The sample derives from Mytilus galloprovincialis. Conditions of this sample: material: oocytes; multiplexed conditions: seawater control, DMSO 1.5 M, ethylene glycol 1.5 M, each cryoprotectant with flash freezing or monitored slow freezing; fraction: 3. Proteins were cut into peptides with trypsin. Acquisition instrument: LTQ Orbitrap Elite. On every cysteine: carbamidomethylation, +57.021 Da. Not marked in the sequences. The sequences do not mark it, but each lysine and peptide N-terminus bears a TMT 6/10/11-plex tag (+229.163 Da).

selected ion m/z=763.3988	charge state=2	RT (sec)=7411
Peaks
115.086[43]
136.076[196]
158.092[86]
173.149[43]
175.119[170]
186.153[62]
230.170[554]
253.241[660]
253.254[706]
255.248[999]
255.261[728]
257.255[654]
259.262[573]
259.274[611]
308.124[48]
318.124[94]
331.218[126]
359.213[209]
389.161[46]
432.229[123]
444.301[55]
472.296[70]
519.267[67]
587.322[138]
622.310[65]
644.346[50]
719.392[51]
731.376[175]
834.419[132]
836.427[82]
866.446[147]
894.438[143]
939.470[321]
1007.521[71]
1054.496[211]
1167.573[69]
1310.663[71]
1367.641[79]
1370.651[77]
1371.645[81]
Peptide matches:
* ELN[Deamidated]GSYILACR, probability 0.99
Mass error: +1.4 ppm; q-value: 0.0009; From protein: E3 ubiquitin-protein ligase MARCH2 (MGAL_10B009462, A0A8B6F544); Species: Mytilus galloprovincialis; Observed mass: 1524.783 Da
Labelled peaks: 175.119 is y(1)+, 519.267 is y(4)+, 939.470 is y(8)+, 1054.496 is y(9)+, 1167.573 is y(10)+, 359.213 is b(1)+, 472.296 is b(2)+, 587.322 is b(3)+, 644.346 is b(4)+, 731.376 is b(5)+, 894.438 is b(6)+, 1007.521 is b(7)+, 158.092 is y(1)-NH3+, 318.124 is y(2)-NH3+, 389.161 is y(3)-NH3+, 331.218 is a(1)+, 444.301 is a(2)+, 866.446 is a(6)+, 308.124 is int. GSY, 136.076 is immonium Y, 230.170 is intact tag